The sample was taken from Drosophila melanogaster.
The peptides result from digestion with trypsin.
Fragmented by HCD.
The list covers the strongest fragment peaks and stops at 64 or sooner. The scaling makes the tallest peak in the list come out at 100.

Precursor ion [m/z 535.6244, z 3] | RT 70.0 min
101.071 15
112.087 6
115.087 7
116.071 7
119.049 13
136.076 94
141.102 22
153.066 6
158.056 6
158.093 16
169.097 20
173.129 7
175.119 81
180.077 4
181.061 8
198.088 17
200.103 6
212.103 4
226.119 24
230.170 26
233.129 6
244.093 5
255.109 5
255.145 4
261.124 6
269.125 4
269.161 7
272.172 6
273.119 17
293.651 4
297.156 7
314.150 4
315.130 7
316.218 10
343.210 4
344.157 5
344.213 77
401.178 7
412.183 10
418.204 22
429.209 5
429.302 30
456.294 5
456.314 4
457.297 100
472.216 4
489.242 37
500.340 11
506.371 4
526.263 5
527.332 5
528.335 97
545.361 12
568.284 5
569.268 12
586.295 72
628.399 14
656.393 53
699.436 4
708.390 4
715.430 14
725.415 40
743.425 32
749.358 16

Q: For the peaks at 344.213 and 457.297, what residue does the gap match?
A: The gap is 113.084, which matches leucine or isoleucine (L/I), residue mass 113.084.

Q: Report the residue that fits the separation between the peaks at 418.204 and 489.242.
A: The residue mass of alanine (A) is 71.037, which matches the gap of 71.038.

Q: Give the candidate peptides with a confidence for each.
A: [+229.1629]-NLAQSIYPAGADR, high, 99%

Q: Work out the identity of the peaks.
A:
457.297 b2
528.335 b3
136.076 imm. Y
175.119 y1
344.213 b1
586.295 y6
656.393 b4
725.415 b5-H2O
489.242 y5
743.425 b5
429.302 a2
230.170 tag ion
226.119 int(PAG)
141.102 int(PA-CO)
418.204 y4
169.097 int(PA)
273.119 y2-NH3
158.093 y1-NH3
749.358 y7
101.071 imm. Q
628.399 a4
715.430 a5
569.268 y6-NH3
500.340 a3
412.183 int(PAGAD)
316.218 a1
401.178 y4-NH3
297.156 int(PAGA)
315.130 int(AGAD)
112.087 imm. R-NH3
200.103 int(AQ)
261.124 int(YP)
233.129 int(YP-CO)
244.093 int(GAD)
568.284 y6-H2O
344.157 y3-NH3
472.216 y5-NH3
293.651 y6^2